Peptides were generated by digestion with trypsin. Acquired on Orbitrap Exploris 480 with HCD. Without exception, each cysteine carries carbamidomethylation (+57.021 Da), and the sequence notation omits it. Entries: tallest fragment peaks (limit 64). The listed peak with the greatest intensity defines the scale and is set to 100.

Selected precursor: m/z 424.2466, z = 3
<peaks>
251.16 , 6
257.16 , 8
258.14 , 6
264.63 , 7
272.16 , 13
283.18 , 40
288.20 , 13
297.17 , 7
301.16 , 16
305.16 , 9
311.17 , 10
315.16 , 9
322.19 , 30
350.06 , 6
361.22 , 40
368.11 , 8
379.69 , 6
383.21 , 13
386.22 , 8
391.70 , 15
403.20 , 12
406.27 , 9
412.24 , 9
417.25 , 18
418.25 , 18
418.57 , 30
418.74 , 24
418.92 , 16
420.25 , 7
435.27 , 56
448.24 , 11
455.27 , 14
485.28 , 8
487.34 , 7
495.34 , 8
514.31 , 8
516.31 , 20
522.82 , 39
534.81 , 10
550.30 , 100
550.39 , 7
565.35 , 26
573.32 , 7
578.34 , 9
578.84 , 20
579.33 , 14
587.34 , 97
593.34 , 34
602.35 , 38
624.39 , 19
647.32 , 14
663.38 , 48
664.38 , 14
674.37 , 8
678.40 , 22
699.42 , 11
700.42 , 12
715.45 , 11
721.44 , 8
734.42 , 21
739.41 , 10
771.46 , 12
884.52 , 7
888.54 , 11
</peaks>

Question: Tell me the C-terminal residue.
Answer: The residue is arginine (R).

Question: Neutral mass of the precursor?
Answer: M = (m/z − 1.00728) × 3 = 1269.718 Da.

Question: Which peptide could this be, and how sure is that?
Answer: PERPIKDIFR
Chance of being right: 0.99
Next best: none in contention

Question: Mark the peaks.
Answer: 297.17 b5++, 305.16 y2-NH3, 322.19 y2, 361.22 b6++, 383.21 b3, 418.25 prec-H2O+++, 418.57 prec-NH3+++, 418.74 b7++, 435.27 y3, 495.34 int(RPIK), 514.31 y8-NH3++, 522.82 y8++, 550.30 y4, 565.35 a5, 578.34 y9-H2O++, 578.84 y9-NH3++, 587.34 y9++, 593.34 b5, 678.40 y5, 721.44 b6, 888.54 y7

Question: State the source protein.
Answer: NADH-quinone oxidoreductase subunit C (nuoC, Q1D8S6), residues 139 to 148.

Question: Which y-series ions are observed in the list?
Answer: y2, y3, y4, y5, y7, y8 and y9.

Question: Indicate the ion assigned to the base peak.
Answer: That peak, m/z 550.30, is y4: the last 4 residues (DIFR), charge 1+.

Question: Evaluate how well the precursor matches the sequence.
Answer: Compared with the calculated m/z (424.2471), the error amounts to -1.1 ppm.